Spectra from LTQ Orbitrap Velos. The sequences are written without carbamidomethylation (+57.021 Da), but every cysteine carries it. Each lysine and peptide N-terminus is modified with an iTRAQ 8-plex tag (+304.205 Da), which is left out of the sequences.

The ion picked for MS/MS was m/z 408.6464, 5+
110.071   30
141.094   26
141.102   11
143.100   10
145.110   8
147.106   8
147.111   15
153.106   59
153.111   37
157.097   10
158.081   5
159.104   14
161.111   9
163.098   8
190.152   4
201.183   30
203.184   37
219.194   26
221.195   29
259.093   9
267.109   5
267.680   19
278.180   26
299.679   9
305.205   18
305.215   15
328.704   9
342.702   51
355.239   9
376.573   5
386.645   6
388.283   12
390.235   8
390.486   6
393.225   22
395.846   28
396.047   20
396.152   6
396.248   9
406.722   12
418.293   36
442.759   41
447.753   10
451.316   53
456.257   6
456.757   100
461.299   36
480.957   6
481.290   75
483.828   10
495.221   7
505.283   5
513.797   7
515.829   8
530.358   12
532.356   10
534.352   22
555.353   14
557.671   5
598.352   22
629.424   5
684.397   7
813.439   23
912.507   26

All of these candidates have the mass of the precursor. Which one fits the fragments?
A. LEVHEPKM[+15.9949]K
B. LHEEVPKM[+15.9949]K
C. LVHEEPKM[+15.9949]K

Option: B; peptide: LHEEVPKM[+15.9949]K. Matched ions (b and y): 10 for A, 15 for B and 10 for C.

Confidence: 0.99
Annotation: Imm-H at 110.07, int(EE) at 259.09, int(HE) at 267.11, y2-CH4SO++ at 267.68, b2++ at 278.18, y2++ at 299.68, tag ion at 305.22, b3++ at 342.70, y4+++ at 376.57, precursor-CH4SO^5 at 395.85, precursor-CH4SO^5 iso1 at 396.05, int(HEE) at 396.15, precursor-CH4SO^5 iso2 at 396.25, b1 at 418.29, b5-H2O++ at 447.75, y1 at 451.32, b5++ at 456.76, b7+++ at 481.29, y3-CH4SO++ at 483.83, int(HEEV) at 495.22, b6++ at 505.28, y3++ at 515.83, int(PK) at 530.36, y2-CH4SO at 534.35, b2 at 555.35, y2 at 598.35, int(VPK) at 629.42, b3 at 684.40, b4 at 813.44, b5 at 912.51